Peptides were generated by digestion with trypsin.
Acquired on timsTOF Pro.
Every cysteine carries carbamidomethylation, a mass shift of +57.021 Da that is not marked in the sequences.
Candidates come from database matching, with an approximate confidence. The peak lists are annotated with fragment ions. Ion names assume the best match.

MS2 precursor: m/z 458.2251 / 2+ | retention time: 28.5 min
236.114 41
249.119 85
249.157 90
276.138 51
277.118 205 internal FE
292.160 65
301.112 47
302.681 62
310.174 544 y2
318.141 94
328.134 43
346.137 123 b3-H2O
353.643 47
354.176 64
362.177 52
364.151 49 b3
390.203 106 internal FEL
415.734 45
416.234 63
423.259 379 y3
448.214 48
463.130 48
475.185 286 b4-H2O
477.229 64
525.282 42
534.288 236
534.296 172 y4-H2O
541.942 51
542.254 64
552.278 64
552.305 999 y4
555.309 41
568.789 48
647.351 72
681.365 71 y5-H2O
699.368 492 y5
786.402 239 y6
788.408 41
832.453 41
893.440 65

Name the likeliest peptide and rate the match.
1. ESFELYK (99%)

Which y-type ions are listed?
y2, y3, y4, y5 and y6.

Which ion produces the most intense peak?
The annotation at m/z 552.305 is y4, which stands for the last 4 residues (ELYK), charge 1+.

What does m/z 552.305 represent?
m/z 552.305 = y4; the last 4 residues (ELYK), charge 1+.